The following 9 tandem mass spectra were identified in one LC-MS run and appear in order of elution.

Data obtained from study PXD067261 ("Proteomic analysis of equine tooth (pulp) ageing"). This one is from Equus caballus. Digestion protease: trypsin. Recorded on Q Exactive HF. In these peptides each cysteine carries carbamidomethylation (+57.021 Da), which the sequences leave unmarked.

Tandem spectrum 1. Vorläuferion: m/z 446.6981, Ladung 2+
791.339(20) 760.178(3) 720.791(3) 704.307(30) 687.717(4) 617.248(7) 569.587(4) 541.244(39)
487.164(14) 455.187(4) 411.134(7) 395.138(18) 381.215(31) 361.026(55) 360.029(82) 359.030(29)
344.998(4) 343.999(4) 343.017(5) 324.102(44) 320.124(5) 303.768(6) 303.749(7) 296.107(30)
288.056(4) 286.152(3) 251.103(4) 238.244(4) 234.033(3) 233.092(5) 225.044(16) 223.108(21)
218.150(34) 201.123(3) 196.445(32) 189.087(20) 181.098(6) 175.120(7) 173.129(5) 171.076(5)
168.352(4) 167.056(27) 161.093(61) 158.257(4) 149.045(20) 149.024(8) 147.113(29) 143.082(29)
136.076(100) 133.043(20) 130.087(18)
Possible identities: {"TSYCYAK": 0.99}
PTMs: only the fixed ones
Organism: Equus caballus
Residues whose order the peaks leave open: none
Marked peaks: 147.113: y1, 218.150: y2, 381.215: y3, 541.244: y4, 704.307: y5, 791.339: y6, 189.087: b2, 130.087: y1-NH3, 201.123: y2-NH3, 171.076: b2-H2O, 161.093: a2, 223.108: SY-CO internal, 233.092: SY-H2O internal, 251.103: SY internal, 296.107: YC-CO internal, 324.102: YC internal, 395.138: CYA internal, 411.134: SYC internal, 487.164: YCY internal, 133.043: immonium C(cam), 136.076: immonium Y

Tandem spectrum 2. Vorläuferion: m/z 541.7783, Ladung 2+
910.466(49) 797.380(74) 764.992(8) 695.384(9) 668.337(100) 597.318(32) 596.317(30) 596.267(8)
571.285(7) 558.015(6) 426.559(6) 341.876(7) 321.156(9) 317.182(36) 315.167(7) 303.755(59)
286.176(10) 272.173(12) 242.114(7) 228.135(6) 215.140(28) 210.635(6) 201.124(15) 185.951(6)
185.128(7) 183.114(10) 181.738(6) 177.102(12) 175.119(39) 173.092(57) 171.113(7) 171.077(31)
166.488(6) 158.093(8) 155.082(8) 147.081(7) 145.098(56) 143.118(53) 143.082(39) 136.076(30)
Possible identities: {"TALEGTATYR": 0.90}
PTMs: none
Organism: Equus caballus
Residues whose order the peaks leave open: T1-A2, G5-Y9
Marked peaks: 175.119: y1, 668.337: y6, 797.380: y7, 910.466: y8, 173.092: b2, 286.176: b3, 158.093: y1-NH3, 321.156: y2-NH3, 155.082: b2-H2O, 145.098: a2, 185.128: AL internal, 136.076: immonium Y

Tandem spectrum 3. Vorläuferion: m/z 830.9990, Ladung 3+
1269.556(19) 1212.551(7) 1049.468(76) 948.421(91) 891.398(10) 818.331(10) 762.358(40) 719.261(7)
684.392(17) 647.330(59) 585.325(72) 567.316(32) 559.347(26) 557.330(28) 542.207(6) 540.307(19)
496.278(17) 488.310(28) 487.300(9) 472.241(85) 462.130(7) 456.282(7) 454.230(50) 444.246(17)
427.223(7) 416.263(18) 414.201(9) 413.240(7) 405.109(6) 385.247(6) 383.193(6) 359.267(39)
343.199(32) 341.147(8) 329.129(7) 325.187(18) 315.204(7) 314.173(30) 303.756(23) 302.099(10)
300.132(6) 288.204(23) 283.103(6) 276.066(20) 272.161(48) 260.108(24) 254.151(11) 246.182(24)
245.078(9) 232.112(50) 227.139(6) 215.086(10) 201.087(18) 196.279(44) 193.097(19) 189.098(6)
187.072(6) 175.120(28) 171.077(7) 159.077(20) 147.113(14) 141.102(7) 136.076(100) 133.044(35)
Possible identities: {"CVNGQCVCDEGYTGEDCAQLR": 0.99}
PTMs: only the fixed ones
Organism: Equus caballus
Residues whose order the peaks leave open: C1-V2, N3-C6, C8-E10, G11-Y12
Marked peaks: 175.120: y1, 288.204: y2, 416.263: y3, 487.300: y4, 647.330: y5, 762.358: y6, 891.398: y7, 948.421: y8, 1049.468: y9, 1269.556: y11, 260.108: b2, 719.261: b6, 818.331: b7, 542.207: b5-NH3, 133.044: a1, 232.112: a2, 159.077: TG internal, 187.072: EG internal, 245.078: DE internal, 276.066: CD internal, 300.132: NGQ internal, 302.099: DEG internal, 405.109: CDE internal, 462.130: CDEG internal, 136.076: immonium Y

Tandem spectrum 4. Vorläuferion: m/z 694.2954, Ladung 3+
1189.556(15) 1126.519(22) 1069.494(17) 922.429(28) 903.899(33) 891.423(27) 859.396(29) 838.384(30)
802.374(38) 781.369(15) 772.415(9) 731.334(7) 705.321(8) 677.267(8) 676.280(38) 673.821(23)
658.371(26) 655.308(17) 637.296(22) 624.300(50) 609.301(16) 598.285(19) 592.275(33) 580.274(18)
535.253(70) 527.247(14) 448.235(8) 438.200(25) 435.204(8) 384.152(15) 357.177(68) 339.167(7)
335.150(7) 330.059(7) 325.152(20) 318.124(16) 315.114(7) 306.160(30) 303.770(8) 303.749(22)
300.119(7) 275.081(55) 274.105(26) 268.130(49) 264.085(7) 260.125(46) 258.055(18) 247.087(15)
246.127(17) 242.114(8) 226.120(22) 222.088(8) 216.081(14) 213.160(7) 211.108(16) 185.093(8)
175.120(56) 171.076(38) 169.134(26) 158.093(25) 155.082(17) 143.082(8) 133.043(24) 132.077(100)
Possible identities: {"NCMDVDECERNPLLCR": 0.99}
PTMs: only the fixed ones
Organism: Equus caballus
Residues whose order the peaks leave open: N1-C2, D4-V5, C8-R10, P12-L13
Marked peaks: 175.120: y1, 335.150: y2, 448.235: y3, 658.371: y5, 772.415: y6, 609.301: y9 2+, 673.821: y10 2+, 731.334: y11 2+, 838.384: y13 2+, 903.899: y14 2+, 275.081: b2, 158.093: y1-NH3, 318.124: y2-NH3, 258.055: b2-NH3, 247.087: a2, 133.043: immonium C(cam)

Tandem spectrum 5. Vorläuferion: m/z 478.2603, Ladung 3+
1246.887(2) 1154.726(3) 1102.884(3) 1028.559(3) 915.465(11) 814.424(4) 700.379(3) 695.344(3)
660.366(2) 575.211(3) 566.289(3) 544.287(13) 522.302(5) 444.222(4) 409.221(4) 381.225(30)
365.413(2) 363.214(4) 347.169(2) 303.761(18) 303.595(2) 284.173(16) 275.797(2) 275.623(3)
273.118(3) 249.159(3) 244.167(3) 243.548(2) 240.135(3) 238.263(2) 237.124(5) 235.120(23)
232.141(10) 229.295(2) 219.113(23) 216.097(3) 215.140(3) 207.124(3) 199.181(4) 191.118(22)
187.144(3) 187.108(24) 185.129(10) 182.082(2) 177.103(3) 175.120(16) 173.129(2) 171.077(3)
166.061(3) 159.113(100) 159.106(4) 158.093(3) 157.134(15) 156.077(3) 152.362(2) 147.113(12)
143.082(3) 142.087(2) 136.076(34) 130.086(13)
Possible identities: {"SVFALTNGVYPHK": 0.99}
PTMs: none
Residues whose order the peaks leave open: S1-V2, F3-A4, G8-V9
Marked peaks: 147.113: y1, 284.173: y2, 381.225: y3, 191.118: y3 2+, 544.287: y4, 700.379: y6, 814.424: y7, 915.465: y8, 1028.559: y9, 187.108: b2, 130.086: y1-NH3, 363.214: y3-H2O, 159.113: a2, 157.134: AL-CO internal, 185.129: AL internal, 187.144: LT-CO internal, 207.124: PH-CO internal, 215.140: LT internal, 216.097: TN internal, 219.113: FA internal, 235.120: PH internal, 273.118: TNG internal, 136.076: immonium Y

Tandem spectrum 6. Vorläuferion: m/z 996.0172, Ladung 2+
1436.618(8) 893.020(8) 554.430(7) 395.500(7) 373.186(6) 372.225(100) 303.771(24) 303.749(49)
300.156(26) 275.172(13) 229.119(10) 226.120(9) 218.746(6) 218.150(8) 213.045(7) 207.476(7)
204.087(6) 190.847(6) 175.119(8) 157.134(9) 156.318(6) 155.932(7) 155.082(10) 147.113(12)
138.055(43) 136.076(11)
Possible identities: {"ALDMEDFKTEVNILPGAK": 0.90}
PTMs: none
Organism: Equus caballus
Residues whose order the peaks leave open: A1-D3, M4-L14
Marked peaks: 147.113: y1, 218.150: y2, 275.172: y3, 372.225: y4, 300.156: b3, 157.134: a2, 155.082: PG internal, 226.120: PGA internal, 229.119: LD internal

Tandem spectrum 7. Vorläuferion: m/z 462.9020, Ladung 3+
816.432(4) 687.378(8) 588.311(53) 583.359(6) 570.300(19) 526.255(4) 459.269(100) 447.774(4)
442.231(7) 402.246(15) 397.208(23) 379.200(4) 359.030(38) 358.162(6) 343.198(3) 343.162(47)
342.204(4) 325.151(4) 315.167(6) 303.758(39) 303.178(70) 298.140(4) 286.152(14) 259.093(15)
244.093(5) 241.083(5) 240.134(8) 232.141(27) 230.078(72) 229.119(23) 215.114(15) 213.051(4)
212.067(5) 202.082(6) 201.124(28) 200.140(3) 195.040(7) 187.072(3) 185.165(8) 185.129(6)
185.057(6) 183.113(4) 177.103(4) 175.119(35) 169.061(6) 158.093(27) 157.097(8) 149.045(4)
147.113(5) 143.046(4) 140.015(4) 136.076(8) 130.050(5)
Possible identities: {"DNLVEEVEGVAGR": 0.99}
PTMs: none
Organism: Equus caballus
Residues whose order the peaks leave open: D1-N2
Marked peaks: 175.119: y1, 232.141: y2, 303.178: y3, 402.246: y4, 459.269: y5, 588.311: y6, 687.378: y7, 230.078: b2, 343.162: b3, 442.231: b4, 158.093: y1-NH3, 215.114: y2-NH3, 286.152: y3-NH3, 570.300: y6-H2O, 212.067: b2-H2O, 213.051: b2-NH3, 325.151: b3-H2O, 202.082: a2, 315.167: a3, 157.097: GV internal, 169.061: EG-H2O internal, 187.072: EG internal, 201.124: VE-CO internal, 229.119: VE internal, 241.083: EE-H2O internal, 259.093: EE internal, 342.204: LVE internal, 358.162: VEE internal

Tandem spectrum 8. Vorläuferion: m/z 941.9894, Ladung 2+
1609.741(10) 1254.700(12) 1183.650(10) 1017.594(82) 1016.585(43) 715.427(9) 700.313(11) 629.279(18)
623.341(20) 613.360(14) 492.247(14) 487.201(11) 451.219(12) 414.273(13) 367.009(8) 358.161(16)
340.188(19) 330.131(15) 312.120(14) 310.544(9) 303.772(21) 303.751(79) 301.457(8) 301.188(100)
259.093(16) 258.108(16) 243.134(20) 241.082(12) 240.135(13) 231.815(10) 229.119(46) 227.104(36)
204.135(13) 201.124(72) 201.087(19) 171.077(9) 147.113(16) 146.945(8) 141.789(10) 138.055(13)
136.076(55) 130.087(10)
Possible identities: {"DLEEAAALEPELSTLPGK": 0.99}
PTMs: none
Organism: Equus caballus
Residues whose order the peaks leave open: D1-L2, L8-E11, L12-T14
Marked peaks: 147.113: y1, 204.135: y2, 301.188: y3, 414.273: y4, 715.427: y7, 1183.650: y11, 1254.700: y12, 229.119: b2, 358.161: b3, 487.201: b4, 629.279: b6, 700.313: b7, 130.087: y1-NH3, 201.124: a2, 312.120: EEA-H2O internal, 330.131: EEA internal, 340.188: LEP internal

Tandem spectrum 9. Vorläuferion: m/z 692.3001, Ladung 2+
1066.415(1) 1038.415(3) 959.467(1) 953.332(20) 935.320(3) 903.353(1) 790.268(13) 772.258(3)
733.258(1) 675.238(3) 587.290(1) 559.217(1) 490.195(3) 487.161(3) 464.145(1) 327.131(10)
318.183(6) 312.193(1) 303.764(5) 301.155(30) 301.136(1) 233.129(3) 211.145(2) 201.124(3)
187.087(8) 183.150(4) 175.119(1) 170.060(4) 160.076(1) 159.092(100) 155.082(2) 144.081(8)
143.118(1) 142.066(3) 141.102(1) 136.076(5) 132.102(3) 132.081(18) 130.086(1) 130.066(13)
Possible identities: {"YPGGDCTSDIWL": 0.90}
PTMs: only the fixed ones
Organism: Equus caballus
Residues whose order the peaks leave open: Y1-D5, C6-D9
Marked peaks: 132.102: y1, 318.183: y2, 490.195: b5, 953.332: b9, 1066.415: b10, 733.258: b7-H2O, 935.320: b9-H2O, 233.129: a2, 155.082: PG internal, 327.131: PGGD internal, 464.145: DCTS internal, 487.161: PGGDC internal, 136.076: immonium Y, 159.092: immonium W